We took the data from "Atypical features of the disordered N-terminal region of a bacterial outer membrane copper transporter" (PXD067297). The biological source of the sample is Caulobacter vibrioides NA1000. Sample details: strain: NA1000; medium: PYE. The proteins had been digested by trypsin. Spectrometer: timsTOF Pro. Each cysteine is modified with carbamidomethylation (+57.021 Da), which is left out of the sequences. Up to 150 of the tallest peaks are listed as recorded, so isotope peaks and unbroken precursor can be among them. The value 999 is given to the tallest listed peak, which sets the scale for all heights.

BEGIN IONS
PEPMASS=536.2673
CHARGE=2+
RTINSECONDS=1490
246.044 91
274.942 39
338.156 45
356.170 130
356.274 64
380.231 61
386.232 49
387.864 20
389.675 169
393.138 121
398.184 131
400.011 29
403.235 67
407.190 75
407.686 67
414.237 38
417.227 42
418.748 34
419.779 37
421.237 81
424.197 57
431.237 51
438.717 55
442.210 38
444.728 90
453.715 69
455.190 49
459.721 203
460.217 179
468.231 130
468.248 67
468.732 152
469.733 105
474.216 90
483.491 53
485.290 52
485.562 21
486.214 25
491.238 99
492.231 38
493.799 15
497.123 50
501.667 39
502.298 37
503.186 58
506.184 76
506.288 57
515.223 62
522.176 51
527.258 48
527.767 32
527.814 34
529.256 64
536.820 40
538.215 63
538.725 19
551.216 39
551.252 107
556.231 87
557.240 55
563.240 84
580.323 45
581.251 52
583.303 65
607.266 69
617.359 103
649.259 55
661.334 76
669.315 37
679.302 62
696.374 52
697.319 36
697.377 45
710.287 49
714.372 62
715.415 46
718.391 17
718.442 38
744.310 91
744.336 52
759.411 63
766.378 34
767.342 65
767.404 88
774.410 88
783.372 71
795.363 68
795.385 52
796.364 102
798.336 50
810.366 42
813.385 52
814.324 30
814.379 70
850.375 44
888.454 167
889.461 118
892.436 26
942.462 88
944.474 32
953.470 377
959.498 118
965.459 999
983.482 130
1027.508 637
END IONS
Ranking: unknown
Neutral mass: 1070.520 Da